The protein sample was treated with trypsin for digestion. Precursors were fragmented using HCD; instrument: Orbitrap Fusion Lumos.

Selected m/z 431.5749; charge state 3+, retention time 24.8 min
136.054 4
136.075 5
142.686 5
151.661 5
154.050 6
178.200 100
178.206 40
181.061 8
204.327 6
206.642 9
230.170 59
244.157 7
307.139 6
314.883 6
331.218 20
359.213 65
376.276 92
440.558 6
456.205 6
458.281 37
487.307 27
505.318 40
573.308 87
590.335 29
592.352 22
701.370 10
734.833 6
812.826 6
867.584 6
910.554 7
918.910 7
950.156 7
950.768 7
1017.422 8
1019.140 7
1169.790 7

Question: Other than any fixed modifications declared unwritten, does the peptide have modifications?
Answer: Yes, the peptide has a TMT 6/10/11-plex tag on the N-terminus and a TMT 6/10/11-plex tag on K7.

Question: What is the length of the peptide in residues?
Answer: A total of 7 residues.

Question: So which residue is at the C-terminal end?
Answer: Lysine, written K.

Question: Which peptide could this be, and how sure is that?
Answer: [TMT6plex]-EVDQSEK[TMT6plex]
Chance of being right: 0.98
Competing matches: none

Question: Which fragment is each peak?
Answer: 230.170 [tag ion] | 244.157 [y2-H2O(2+)] | 331.218 [a1] | 359.213 [b1] | 376.276 [y1] | 458.281 [b2] | 487.307 [y2-H2O] | 505.318 [y2] | 573.308 [b3] | 592.352 [y3] | 701.370 [b4]

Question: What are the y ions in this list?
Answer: y1, y2 and y3.

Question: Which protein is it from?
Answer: Activating transcription factor 7-interacting protein 1 (Atf7ip, Q7TT18), residues 429 to 435 (other genes whose proteins hold it: 1).